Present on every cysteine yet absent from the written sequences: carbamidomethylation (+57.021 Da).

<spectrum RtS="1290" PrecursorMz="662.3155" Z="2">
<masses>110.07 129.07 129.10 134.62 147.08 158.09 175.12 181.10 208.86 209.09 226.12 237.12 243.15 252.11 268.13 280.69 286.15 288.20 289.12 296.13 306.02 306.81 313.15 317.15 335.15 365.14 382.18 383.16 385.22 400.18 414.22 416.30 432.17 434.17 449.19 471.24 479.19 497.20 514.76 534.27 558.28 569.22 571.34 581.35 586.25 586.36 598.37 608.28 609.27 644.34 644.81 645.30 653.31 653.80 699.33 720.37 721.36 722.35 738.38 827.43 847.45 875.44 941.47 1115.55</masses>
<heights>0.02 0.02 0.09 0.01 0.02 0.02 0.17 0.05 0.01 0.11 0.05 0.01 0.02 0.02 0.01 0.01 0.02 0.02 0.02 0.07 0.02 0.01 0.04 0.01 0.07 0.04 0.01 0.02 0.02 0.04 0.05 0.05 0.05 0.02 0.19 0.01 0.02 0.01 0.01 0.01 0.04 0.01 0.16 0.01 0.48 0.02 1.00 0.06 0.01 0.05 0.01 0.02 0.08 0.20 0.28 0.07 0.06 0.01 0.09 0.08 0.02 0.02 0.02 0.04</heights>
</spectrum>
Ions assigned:
y1+ +R 175.12
y2+ +C 335.15
y3+ +N 449.19
y4+ +H 586.25
y5+ +L 699.33
y6+ +K 827.43
y6++ 414.22
y7+ +N 941.47
y7++ 471.24
y8++ +S 514.76
y9+ +S 1115.55
y9++ 558.28
b2+ +(-17.03)-QP 209.09
b3+ +S 296.13
b4+ +S 383.16
b5+ +N 497.20
b6++ +K 313.15
b7+ +L 738.38
b8+ +H 875.44
y1-NH3+ 158.09
y3-NH3+ 432.17
y4-NH3+ 569.22
b4-H2O+ 365.14
b5-H2O+ 479.19
b6-NH3+ 608.28
b7-H2O+ 720.37
b7-NH3+ 721.36
a2+ 181.10
a3+ 268.13
a8+ 847.45
parent-H2O++ 653.31
parent-NH3++ 653.80
int. NK 243.15
int. HN 252.11
int. SSN 289.12
H immonium 110.07
Peptide candidates:
- (-17.03)-QPSSNKLHNCR	99%
Calculated mass: 1322.6150 Da
Mass error: +1.1 ppm
Explained intensity: 59%
Cleavages seen: 9 of 10
Protein: Mitochondrial amidoxime reducing component 2 (MTARC2, Q969Z3)
Location: 139-149
Protein's organism: Homo sapiens

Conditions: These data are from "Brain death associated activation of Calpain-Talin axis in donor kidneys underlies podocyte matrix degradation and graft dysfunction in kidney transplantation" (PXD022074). Sample from Homo sapiens. Sample details: run type: fraction series; material: kidney cortex biopsy, pooled; fraction: gel slice 16. Proteins were subjected to digestion with trypsin. Acquisition was done on Q Exactive HF.